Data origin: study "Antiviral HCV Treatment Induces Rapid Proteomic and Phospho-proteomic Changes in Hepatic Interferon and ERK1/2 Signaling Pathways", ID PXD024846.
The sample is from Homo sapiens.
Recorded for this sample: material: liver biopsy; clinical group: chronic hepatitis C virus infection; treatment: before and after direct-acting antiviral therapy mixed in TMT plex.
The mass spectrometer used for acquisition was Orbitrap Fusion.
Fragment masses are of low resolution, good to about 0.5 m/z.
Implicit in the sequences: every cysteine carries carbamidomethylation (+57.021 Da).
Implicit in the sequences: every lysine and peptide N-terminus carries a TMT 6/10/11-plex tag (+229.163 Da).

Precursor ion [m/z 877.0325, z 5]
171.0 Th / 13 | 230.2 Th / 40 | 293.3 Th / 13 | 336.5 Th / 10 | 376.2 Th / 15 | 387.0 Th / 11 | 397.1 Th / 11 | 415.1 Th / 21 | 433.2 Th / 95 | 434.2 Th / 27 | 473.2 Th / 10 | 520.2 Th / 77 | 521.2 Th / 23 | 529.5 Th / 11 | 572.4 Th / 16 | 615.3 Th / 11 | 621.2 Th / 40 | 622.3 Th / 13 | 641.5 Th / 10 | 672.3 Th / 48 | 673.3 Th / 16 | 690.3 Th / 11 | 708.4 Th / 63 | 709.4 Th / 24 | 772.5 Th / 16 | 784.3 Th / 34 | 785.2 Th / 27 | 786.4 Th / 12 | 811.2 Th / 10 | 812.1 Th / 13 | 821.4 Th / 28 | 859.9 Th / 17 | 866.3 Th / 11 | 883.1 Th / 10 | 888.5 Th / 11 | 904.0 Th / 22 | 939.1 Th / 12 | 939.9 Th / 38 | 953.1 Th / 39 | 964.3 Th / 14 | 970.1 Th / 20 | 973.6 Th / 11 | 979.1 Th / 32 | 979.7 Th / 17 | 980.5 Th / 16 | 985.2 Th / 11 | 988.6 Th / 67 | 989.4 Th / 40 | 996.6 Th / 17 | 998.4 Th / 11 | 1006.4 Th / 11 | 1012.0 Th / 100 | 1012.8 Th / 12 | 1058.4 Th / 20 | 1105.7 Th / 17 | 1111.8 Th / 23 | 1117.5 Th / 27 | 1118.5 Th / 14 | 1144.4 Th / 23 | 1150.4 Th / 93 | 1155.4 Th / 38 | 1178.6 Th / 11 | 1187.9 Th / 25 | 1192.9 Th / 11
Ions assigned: y1 376.2 | y2 433.2 | y2 isotope 434.2 | b3-98 473.2 | y3 520.2 | y3 isotope 521.2 | y4 621.2 | y4 isotope 622.3 | y5-18 690.3 | y5 708.4 | y5 isotope 709.4 | b5 784.3 | y6 821.4 | b13^2 859.9 | b14^2 or y21^3 888.5 | b15-98^2 904.0 | b16-98^2 939.9 | b15^2 953.1 | b7 980.5 | b16^2 988.6 | b23^3 1012.0 | y9 1150.4 | y17^2 1155.4
Candidate: SSS[+79.9663]VNPVLEETHEGEAPGCEEQKPTSEILSTSGK
Conf.: tentative
Other possibilities: S[+79.9663]SSVNPVLEETHEGEAPGCEEQKPTSEILSTSGK (speculative); SS[+79.9663]SVNPVLEETHEGEAPGCEEQKPTSEILSTSGK (speculative)
Positional isomers that this scan does not fully resolve.
Organism: Homo sapiens